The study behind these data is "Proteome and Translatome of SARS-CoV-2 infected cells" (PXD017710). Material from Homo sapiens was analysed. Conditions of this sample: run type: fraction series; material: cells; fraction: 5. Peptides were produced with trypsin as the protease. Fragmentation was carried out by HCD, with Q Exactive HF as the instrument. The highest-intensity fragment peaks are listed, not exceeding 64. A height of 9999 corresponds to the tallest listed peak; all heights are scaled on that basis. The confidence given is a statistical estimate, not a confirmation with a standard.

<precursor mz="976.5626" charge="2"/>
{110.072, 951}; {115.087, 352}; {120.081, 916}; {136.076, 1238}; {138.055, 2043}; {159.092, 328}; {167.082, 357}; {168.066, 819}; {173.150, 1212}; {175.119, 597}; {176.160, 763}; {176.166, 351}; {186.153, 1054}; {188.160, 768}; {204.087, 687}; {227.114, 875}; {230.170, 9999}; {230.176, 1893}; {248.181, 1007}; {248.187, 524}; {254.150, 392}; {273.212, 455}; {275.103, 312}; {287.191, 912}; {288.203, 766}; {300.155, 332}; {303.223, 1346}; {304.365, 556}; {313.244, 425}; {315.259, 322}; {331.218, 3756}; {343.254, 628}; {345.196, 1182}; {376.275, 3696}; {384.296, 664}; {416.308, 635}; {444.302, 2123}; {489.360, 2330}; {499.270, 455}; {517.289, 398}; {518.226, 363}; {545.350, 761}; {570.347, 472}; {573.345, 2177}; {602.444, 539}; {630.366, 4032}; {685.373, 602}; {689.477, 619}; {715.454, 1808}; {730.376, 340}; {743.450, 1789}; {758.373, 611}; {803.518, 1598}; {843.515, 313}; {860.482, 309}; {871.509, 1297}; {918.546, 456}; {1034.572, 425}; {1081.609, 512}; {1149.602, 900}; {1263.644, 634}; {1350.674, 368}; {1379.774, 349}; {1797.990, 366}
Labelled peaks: y1+ = 376.275, y2+ = 489.360, y3+ = 602.444, y4+ = 689.477, y5+ = 803.518, y6+ = 918.546, y7+ = 1081.609, y10+ = 1379.774, b1+ = 331.218, b2+ = 444.302, b3+ = 573.345, b4+ = 630.366, b5+ = 743.450, b6+ = 871.509, b7+ = 1034.572, b8+ = 1149.602, b9+ = 1263.644, b10+ = 1350.674, a1+ = 303.223, a2+ = 416.308, a3+ = 545.350, a5+ = 715.454, a6+ = 843.515, int(LEG) = 300.155, imm Y = 136.076, cleaved tag = 230.170
Leading candidate: (+229.16)-TLEGIQYDNSILK(+229.16)
Confidence: 99%
Could also be: nothing close
Formula: C82[13C]8H148N18[15N]2O27
Precursor mass error: +3.8 ppm
Share of listed intensity explained: 63%
Backbone bonds with an ion: 12 of 12
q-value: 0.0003
Source protein: Isoform 4 of Inhibitor of nuclear factor kappa-B kinase-interacting protein (IKBIP, Q70UQ0-4)
Taxon: Homo sapiens
Observed mass: 1951.111 Da